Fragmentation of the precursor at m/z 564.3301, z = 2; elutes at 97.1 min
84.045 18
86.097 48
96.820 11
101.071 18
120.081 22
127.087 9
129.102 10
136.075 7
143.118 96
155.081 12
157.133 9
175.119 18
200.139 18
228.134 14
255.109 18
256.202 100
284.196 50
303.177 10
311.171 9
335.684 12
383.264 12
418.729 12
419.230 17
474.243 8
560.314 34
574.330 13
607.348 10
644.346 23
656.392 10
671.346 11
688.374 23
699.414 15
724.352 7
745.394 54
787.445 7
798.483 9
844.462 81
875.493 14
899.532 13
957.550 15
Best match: [Carbamidomethyl]-ILVTGIANNR (0.80)
What each peak is: y1 = 175.119, y4 = 474.243, y6 = 644.346, y7 = 745.394, y8 = 844.462, y9 = 957.550, b2 = 284.196, b3 = 383.264, a1 = 143.118, a2 = 256.202, immonium L/I = 86.097

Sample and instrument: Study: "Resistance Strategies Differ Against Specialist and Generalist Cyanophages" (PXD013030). Sample conditions: organism: Synechococcus; treatment: cyanophage infection. The protein sample was treated with trypsin for digestion. The instrument in this experiment was Q Exactive; ions were fragmented by HCD.